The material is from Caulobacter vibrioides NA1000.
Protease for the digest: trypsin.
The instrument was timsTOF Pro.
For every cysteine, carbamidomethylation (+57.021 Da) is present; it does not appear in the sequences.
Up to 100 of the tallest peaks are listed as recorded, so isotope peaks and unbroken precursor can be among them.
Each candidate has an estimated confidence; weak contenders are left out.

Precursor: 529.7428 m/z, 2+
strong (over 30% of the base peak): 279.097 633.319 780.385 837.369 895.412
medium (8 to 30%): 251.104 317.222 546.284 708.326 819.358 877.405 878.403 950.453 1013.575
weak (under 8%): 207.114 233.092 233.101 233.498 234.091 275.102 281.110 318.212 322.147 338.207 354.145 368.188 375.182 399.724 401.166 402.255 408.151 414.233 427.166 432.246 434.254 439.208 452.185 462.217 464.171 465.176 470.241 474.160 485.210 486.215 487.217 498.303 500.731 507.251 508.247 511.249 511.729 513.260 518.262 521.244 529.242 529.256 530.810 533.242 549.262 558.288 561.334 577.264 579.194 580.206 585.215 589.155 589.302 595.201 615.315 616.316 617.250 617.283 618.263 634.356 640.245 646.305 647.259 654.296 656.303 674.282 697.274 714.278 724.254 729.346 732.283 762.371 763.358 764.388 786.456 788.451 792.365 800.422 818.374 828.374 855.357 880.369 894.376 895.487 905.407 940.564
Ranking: {"YDFSNDLGK": 0.99}
Mass error: -0.6 ppm; Intensity explained: 56%; Cleavages seen: 7 of 8; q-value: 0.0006; From protein: TonB-dependent outer membrane receptor (CCNA_01695, A0A0H3C771)
Ions assigned: 251.104 is a2, 279.097 is b2, 317.222 is y3, 408.151 is b3-H2O, 414.233 is y4-H2O, 432.246 is y4, 439.208 is y8-H2O(2+), 546.284 is y5, 615.315 is y6-H2O, 616.316 is y6-H2O M+1, 633.319 is y6, 724.254 is b6-H2O, 762.371 is y7-H2O, 763.358 is y7-NH3, 780.385 is y7, 855.357 is b7, 877.405 is y8-H2O, 878.403 is y8-H2O M+1, 894.376 is b8-H2O, 895.412 is y8